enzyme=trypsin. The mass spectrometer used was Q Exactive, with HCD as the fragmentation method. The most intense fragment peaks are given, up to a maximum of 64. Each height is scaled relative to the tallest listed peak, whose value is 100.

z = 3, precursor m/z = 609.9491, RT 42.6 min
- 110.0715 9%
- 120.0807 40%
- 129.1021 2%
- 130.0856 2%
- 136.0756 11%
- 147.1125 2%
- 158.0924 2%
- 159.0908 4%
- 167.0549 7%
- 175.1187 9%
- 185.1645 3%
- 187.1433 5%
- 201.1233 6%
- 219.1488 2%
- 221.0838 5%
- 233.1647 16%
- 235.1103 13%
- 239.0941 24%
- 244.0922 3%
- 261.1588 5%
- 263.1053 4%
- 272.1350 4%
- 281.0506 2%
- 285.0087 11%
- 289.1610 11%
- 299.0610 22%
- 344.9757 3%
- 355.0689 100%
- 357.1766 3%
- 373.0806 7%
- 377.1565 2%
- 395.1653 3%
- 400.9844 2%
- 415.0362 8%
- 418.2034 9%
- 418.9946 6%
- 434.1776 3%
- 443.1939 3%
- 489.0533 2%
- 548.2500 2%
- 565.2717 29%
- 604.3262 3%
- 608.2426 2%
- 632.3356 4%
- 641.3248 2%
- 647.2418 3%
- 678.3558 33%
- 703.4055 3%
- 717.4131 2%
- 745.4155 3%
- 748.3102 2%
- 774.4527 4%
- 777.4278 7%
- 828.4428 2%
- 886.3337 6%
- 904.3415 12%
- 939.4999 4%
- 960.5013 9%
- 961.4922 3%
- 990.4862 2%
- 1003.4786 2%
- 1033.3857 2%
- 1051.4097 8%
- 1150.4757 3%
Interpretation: EQHGSSYDFVIFENR
ID confidence: 0.99
PTMs: none
Elemental formula: C81H114N22O27
Mass error: +1.7 ppm
Backbone bonds with an ion: 8 of 14
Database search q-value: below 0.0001
Order taken from the database: E1-H3, G4-D8
Peaks accounted for: y1 +R 175.12; y2 +N 289.16; y3 +E 418.20; y4 +F 565.27; y5 +I 678.36; y6 +V 777.43; b3 +EQH 395.17; b8 904.34; b9 +F 1051.41; b10 +V 1150.48; y1-NH3 158.09; y2-NH3 272.14; y4-NH3 548.25; b3-H2O 377.16; b4-H2O 434.18; b6-H2O 608.24; b8-H2O 886.33; immonium H 110.07; immonium F 120.08; immonium Y 136.08